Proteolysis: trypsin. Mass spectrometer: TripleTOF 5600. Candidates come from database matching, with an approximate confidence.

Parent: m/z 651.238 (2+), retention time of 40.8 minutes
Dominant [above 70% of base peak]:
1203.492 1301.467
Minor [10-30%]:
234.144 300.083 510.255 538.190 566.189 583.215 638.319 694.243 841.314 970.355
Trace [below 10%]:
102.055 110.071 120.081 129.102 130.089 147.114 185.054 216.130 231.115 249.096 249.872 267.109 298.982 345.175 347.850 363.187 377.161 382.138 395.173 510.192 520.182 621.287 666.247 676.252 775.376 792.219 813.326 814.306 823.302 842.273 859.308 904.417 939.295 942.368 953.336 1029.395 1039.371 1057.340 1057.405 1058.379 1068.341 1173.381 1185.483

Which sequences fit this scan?
S[+79.9663]DDEHQFESK
How sure: 99%

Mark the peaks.
1301.467 p+ | 694.243 b6-H3PO4+ | 234.144 y2+ | 970.355 b8-H3PO4+ | 566.189 b5-H3PO4+ | 841.314 b7-H3PO4+ | 510.255 y4+ | 300.083 b3-H3PO4+ | 638.319 y5+ | 775.376 y6+ | 129.102 y1-H2O+ | 904.417 y7+ | 110.071 immonium H | 147.114 y1+ | 621.287 y5-NH3+ | 216.130 y2-H2O+ | 510.192 int DEHQ | 345.175 y3-H2O+ | 1068.341 b8+ | 120.081 immonium F | 792.219 b6+ | 1057.405 b9-H3PO4+ | 363.187 y3+ | 382.138 int DEH | 102.055 immonium E | 185.054 b2-H3PO4+ | 939.295 b7+

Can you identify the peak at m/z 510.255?
m/z 510.255 corresponds to y4+, i.e. the last 4 residues (FESK), charge 1+.

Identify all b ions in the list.
b6, b7 and b8.